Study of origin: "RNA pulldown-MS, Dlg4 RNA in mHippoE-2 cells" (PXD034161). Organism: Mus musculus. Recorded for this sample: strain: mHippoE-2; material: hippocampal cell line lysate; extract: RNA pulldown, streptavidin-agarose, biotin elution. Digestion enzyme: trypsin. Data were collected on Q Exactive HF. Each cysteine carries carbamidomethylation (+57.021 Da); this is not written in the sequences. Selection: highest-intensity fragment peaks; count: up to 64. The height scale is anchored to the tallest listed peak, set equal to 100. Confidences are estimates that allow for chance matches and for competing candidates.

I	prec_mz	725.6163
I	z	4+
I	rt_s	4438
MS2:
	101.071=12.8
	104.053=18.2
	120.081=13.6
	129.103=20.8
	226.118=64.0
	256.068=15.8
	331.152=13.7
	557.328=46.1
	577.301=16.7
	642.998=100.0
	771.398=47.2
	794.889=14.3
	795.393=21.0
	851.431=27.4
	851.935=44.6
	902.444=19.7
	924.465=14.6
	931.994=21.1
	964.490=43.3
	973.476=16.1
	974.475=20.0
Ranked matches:
1. LKGGTNAEMAPQIDYTMM[Oxidation]VFKPIAEK (0.50)
2. LKGGTNAEMAPQIDYTM[Oxidation]MVFKPIAEK (0.40)
Too few site-determining ions to place the modification firmly.
Protein match: RNA 3'-terminal phosphate cyclase (RtcA, Q9D7H3)
Protein's organism: Mus musculus
Peaks accounted for (top candidate):
101.071: immonium Q
104.053: immonium M
120.081: immonium F
129.103: y1-H2O
226.118: internal PQ
557.328: y5
642.998: y16+++
771.398: b8
794.889: y13++
795.393: y13++ isotope
851.431: y14++
851.935: y14++ isotope
902.444: b9
973.476: b10